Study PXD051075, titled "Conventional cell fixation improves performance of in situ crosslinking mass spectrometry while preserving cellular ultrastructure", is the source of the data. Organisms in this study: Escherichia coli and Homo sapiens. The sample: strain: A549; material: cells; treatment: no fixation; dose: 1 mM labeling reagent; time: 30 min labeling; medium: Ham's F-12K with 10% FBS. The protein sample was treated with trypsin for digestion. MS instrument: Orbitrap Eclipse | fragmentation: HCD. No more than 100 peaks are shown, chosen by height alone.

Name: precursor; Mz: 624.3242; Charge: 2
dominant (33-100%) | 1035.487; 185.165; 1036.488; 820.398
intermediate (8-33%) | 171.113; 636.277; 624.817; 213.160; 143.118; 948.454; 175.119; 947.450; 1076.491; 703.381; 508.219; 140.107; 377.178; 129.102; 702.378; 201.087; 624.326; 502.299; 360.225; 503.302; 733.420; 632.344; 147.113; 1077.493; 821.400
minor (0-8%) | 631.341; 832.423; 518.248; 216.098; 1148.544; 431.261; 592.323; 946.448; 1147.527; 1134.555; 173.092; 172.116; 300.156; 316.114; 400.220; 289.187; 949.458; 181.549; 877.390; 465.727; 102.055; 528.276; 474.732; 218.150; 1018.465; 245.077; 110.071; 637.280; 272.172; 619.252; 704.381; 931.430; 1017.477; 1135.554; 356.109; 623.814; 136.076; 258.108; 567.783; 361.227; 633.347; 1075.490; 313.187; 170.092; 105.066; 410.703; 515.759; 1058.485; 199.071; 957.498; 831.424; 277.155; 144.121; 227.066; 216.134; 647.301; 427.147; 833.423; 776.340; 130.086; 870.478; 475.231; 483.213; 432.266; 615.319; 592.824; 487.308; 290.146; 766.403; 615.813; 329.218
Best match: IVSQK[Propionyl]QMSDR, 0.90
Modified residues: propionylation on K5 | Molecular formula: C51H90N16O18S | Mass error: -0.1 ppm | Bonds covered: 9 of 9 | Taxon: Homo sapiens | Precursor neutral mass: 1246.634 Da
Peak labels:
| m/z | ion |
|---|---|
| 1035.487 | y8 |
| 185.165 | a2 |
| 1036.488 | y8 13C |
| 820.398 | y6 |
| 636.277 | y5 |
| 213.160 | b2 |
| 948.454 | y7 |
| 175.119 | y1 |
| 508.219 | y4 |
| 377.178 | y3 |
| 624.326 | p²⁺ |
| 821.400 | y6 13C |
| 518.248 | y8²⁺ |
| 216.098 | SQ internal |
| 1134.555 | y9 |
| 400.220 | SQK[Propionyl] internal |
| 949.458 | y7 13C |
| 465.727 | y7-H2O²⁺ |
| 528.276 | SQK[Propionyl]Q internal |
| 474.732 | y7²⁺ |
| 1018.465 | y8-NH3 |
| 637.280 | y5 13C |
| 619.252 | y5-NH3 |
| 931.430 | y7-NH3 |
| 1017.477 | y8-H2O |
| 1135.554 | y9 13C |
| 567.783 | y9²⁺ |
| 313.187 | QK[Propionyl] internal |
| 410.703 | y6²⁺ |
| 475.231 | y7²⁺ 13C |
| 615.319 | p-H2O²⁺ |
| 290.146 | y2 |
| 615.813 | p-NH3²⁺ |